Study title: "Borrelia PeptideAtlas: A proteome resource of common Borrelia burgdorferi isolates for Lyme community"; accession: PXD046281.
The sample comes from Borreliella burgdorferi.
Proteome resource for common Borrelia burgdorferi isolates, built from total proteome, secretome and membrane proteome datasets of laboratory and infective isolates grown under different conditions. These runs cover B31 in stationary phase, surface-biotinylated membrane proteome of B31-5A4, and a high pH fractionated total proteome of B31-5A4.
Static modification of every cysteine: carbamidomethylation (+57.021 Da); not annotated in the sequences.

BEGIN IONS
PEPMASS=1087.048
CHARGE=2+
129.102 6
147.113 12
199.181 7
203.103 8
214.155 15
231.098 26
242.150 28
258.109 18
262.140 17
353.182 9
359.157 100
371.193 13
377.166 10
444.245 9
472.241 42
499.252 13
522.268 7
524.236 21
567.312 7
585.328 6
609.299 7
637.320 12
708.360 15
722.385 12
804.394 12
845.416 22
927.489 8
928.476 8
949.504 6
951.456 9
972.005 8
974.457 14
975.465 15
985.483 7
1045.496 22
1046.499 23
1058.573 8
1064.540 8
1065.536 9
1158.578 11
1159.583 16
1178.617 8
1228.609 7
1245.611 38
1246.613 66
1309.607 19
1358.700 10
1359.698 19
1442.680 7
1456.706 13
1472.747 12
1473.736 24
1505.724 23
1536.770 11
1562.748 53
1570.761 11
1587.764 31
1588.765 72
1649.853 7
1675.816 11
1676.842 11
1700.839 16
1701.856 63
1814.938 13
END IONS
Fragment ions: 359.157 (b3) | 1588.765 (y14 isotope) | 1246.613 (y11 isotope) | 1701.856 (y15 isotope) | 472.241 (b4) | 1245.611 (y11) | 1587.764 (y14) | 242.150 (int(QI)) | 231.098 (b2) | 1473.736 (y13 isotope) | 1046.499 (y9 isotope) | 845.416 (y7) | 1045.496 (y9) | 524.236 (y4) | 1359.698 (y12 isotope) | 258.109 (int(EQ)) | 262.140 (y2) | 1700.839 (y15) | 1159.583 (y10 isotope) | 975.465 (y8 isotope) | 708.360 (y6) | 214.155 (int(QI-CO)) | 974.457 (y8) | 371.193 (int(EQI)) | 1472.747 (y13) | 637.320 (y5) | 147.113 (y1) | 1158.578 (y10) | 1358.700 (y12) | 377.166 (y3) | 353.182 (int(EQI-H2O)) | 444.245 (a4) | 927.489 (b8) | 203.103 (a2) | 567.312 (b5-H2O) | 129.102 (y1-H2O) | 585.328 (b5)
Best candidate: TEQIIDNISLAEHAIFDDK via the M+1 peak (0.65); else TEQIIDN[Deamidated]ISLAEHAIFDDK (0.25)
The extra dalton could be deamidation or an isotope peak.